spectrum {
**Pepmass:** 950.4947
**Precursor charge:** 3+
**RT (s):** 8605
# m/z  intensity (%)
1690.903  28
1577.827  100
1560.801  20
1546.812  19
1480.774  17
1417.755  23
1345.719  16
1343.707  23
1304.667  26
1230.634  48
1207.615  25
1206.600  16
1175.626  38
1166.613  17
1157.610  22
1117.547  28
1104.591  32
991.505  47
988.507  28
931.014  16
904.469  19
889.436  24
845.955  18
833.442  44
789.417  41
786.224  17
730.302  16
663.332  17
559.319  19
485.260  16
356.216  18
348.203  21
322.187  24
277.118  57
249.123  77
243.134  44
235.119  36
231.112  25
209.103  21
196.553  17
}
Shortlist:
1. EFIENNLEAVLPHLLEVNTDNQAVK, highly likely, 90%
Mods: none
Calculated monoisotopic mass: 2848.4607 Da
Precursor error: +0.6 ppm
Share of listed intensity explained: 60%
Backbone bonds with an ion: 11 of 24
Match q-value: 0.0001
From protein: GCN1 activator of EIF2AK4 (GCN1, A0A671VNW3)
Species: Sparus aurata
Neutral mass: 2848.462 Da
Fragment assignments:
y14	1577.827
a2	249.123
b2	277.118
y11	1230.634
int IE	243.134
y14^2	789.417
int PH	235.119
y9	988.507
y15	1690.903
y10	1117.547
y8	889.436
y12	1343.707
y21-NH3^2	1157.610
int LPH	348.203
y14-NH3	1560.801
y5	559.319
y15^2	845.955
int LLE	356.216
y13	1480.774
y17^2	931.014
b6-NH3	730.302

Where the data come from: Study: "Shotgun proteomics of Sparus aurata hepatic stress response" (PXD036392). The analysed material came from Sparus aurata. The sample: material: liver; trial: overcrowding; time: 54 days. Proteins were proteolysed with trypsin. Note that the instrument was Q Exactive.